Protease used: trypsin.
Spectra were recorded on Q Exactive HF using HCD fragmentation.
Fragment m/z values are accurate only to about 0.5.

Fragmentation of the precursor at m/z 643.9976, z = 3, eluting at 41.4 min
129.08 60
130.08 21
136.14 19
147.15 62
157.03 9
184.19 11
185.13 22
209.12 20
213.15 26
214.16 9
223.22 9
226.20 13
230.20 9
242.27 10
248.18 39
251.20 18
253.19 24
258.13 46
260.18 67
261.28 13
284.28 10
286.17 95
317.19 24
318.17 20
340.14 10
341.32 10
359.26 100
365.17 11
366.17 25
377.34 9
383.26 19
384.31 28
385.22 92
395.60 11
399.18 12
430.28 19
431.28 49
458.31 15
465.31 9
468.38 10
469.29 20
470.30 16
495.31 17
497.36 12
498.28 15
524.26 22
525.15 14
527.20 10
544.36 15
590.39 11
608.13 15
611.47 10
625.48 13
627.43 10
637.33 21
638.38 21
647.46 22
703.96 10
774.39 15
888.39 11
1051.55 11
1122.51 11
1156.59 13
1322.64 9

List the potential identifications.
NKDHLVTAYNHLFETK
P(correct): 99%

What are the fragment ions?
y1-H2O at 129.08; imm Y at 136.14; y1 at 147.15; b2-NH3 at 226.20; y2-H2O at 230.20; y2 at 248.18; b3-H2O at 340.14; y3-H2O at 359.26; y3 at 377.34; b8-H2O++ at 431.28; b4 at 495.31; y4 at 524.26; b5-H2O at 590.39; b5 at 608.13; y5 at 637.33; b11++ at 647.46; b12++ at 703.96; y6 at 774.39; y7 at 888.39; y8 at 1051.55; y9 at 1122.51; b10 at 1156.59; y11 at 1322.64

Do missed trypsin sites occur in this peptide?
The peptide has 1, after K2.

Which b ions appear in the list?
b4, b5, b10, b11 and b12.